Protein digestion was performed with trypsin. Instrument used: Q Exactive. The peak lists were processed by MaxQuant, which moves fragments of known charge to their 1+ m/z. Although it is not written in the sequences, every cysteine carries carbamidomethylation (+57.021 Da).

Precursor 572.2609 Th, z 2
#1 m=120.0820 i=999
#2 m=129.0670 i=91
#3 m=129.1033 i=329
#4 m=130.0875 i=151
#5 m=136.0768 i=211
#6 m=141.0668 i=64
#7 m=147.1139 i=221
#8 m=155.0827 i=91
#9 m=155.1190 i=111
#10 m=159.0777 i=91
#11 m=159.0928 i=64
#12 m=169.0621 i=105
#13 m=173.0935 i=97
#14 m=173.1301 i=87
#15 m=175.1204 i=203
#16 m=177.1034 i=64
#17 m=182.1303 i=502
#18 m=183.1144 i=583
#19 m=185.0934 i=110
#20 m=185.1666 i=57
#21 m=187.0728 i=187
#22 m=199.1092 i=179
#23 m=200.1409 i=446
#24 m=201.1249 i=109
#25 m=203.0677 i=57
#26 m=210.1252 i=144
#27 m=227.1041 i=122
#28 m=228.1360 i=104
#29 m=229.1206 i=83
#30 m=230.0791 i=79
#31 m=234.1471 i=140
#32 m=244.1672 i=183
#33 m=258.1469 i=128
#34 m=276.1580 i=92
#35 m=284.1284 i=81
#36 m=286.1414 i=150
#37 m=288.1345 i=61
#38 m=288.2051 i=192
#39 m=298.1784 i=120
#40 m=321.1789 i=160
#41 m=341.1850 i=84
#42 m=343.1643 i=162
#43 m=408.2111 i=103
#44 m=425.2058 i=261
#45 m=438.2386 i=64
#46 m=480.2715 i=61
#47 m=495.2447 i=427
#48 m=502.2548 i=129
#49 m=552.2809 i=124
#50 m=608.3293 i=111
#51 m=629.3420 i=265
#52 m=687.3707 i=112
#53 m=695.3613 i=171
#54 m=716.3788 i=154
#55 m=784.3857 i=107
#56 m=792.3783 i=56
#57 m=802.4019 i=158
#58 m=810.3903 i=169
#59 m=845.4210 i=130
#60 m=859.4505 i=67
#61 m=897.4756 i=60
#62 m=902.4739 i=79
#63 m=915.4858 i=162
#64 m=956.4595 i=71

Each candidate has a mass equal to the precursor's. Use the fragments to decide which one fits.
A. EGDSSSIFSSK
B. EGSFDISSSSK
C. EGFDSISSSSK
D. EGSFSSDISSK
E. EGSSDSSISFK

Result: C, EGFDSISSSSK.

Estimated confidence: high, 99%
Ions assigned: [(147.1139, "y1"), (234.1471, "y2"), (321.1789, "y3"), (408.2111, "y4"), (495.2447, "y5"), (608.3293, "y6"), (695.3613, "y7"), (810.3903, "y8"), (187.0728, "b2"), (129.1033, "y1-18"), (130.0875, "y1-17"), (792.3783, "y8-18"), (169.0621, "b2-18"), (159.0777, "a2"), (120.0820, "Imm-F")]